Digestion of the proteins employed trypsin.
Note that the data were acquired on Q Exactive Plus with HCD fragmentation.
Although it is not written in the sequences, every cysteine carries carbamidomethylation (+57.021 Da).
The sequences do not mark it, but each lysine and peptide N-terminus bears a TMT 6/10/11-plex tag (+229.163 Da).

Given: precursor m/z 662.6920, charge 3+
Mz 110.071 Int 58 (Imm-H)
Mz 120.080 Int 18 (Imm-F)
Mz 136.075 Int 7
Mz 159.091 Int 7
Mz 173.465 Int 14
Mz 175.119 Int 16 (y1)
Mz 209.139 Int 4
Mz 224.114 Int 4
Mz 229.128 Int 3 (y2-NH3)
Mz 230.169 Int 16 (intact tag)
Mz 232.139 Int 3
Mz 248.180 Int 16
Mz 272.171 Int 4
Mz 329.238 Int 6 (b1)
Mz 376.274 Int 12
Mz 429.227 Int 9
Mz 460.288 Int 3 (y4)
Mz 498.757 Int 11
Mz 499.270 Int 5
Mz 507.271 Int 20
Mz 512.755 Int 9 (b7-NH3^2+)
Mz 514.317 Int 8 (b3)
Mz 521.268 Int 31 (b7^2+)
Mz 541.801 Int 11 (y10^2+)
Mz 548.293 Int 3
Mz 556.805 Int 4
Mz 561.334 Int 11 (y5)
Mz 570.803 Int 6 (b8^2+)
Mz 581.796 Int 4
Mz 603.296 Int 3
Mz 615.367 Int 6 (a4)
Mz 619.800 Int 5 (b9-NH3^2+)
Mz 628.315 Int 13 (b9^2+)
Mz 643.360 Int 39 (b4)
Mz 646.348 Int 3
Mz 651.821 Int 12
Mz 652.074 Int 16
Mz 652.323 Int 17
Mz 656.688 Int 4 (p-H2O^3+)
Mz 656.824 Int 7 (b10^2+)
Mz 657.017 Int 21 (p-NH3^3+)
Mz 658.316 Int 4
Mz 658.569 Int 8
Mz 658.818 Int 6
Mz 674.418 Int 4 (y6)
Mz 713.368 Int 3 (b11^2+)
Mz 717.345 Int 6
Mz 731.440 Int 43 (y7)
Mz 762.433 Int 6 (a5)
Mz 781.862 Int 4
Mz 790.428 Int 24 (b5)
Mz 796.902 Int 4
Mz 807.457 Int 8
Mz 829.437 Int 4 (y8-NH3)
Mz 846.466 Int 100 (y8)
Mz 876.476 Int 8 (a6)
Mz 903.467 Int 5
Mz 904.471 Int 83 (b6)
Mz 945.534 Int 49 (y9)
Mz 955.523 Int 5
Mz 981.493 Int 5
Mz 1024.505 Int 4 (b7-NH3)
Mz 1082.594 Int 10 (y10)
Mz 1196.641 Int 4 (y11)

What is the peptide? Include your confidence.
VANEFNHVN[Deamidated]GLTTIAR
Probability: 0.99

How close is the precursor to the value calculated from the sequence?
The computed m/z is 662.6917; the error is therefore +0.4 ppm.

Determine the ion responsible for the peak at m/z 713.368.
m/z 713.368 is identified as b11^2+, representing the first 11 residues (VANEFNHVNGL), charge 2+.

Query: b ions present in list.
b1, b3, b4, b5, b6, b7, b8, b9, b10 and b11.

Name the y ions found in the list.
y1, y4, y5, y6, y7, y8, y9, y10 and y11.